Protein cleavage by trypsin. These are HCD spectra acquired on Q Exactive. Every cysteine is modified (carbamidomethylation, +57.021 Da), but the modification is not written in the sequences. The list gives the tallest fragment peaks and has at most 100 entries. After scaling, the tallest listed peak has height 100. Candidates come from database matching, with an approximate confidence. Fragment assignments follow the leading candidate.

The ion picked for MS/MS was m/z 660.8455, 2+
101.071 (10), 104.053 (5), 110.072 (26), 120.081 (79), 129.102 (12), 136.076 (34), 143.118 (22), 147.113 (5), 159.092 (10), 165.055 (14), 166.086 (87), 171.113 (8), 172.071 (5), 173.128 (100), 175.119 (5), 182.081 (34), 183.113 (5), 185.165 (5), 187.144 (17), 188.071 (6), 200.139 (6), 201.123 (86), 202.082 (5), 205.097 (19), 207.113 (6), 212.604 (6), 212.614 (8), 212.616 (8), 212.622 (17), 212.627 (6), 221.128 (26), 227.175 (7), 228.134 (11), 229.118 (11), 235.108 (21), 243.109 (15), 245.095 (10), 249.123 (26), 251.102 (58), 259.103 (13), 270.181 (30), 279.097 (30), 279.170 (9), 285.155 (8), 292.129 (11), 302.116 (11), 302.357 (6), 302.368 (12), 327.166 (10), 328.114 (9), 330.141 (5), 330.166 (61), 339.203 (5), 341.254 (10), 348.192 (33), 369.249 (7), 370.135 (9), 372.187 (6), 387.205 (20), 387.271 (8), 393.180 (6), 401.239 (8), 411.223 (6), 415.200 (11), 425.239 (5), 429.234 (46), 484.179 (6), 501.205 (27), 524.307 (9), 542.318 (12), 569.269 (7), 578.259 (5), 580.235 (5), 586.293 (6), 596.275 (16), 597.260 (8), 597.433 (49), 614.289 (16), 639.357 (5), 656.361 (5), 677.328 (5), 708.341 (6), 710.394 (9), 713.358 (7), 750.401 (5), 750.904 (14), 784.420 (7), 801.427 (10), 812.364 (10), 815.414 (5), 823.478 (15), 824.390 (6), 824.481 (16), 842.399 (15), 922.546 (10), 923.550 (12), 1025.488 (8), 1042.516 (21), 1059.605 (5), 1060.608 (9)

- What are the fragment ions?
  y1 +F 166.086; y2 +L 279.170; b2 +TV 201.123; b3 +E 330.166; b4 +V 429.234; b5 +I 542.318; b6 +N 656.361; b7 +Q 784.420; b10 +SNG 1042.516; b2-H2O 183.113; b4-H2O 411.223; b5-H2O 524.307; b10-NH3 1025.488; a2 173.128; a4 401.239; internal SNG 259.103; internal NGL 285.155; internal NQS 330.141; internal SNGL 372.187; Imm-Q 101.071; Imm-F 120.081

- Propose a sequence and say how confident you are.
  TVEVINQSNGLF, 0.99

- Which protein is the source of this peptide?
  DUF945 domain-containing protein (JBK99_07375, A0A4V4P5E0), residues 42 to 53 (shared; other genes: 5).